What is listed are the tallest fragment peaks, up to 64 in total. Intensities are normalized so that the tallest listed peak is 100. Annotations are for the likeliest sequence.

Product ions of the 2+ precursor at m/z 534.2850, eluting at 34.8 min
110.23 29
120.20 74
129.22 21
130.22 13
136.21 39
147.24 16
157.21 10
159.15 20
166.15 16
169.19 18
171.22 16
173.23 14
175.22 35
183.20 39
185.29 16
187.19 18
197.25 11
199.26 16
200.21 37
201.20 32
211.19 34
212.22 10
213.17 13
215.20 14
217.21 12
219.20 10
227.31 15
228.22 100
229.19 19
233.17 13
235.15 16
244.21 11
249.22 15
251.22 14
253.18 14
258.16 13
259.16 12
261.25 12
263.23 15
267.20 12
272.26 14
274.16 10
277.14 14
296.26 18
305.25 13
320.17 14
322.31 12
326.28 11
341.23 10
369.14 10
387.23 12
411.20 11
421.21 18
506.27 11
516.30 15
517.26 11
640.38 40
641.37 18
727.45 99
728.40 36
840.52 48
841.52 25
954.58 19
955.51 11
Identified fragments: 120.20 (imm(F)); 157.21 (y1-18); 175.22 (y1); 200.21 (a2); 211.19 (b2-17); 228.22 (b2); 305.25 (y2-17); 322.31 (y2); 341.23 (b3); 640.38 (y5); 641.37 (y5 iso1); 727.45 (y6); 728.40 (y6 iso1); 840.52 (y7); 841.52 (y7 iso1); 954.58 (y8); 955.51 (y8 iso1)
Call: LNISGNFFR [very strong]
Modified residues: none | Chemical formula: C49H74N14O13 | Error: -0.5 ppm | Bonds covered: 6 of 8 | Source protein: Large ribosomal subunit protein uL13 (551418, A0A7M7R9C5) | Neutral mass: 1066.555 Da

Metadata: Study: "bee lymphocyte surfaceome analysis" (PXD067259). Species sampled: Apis mellifera. Conditions of this sample: material: hemocytes; extract: cell-surface tryptic shaving peptides. Digestion: trypsin. Precursors were fragmented using HCD; instrument: Orbitrap Exploris 240. Expect fragment mass errors of up to 0.5 m/z.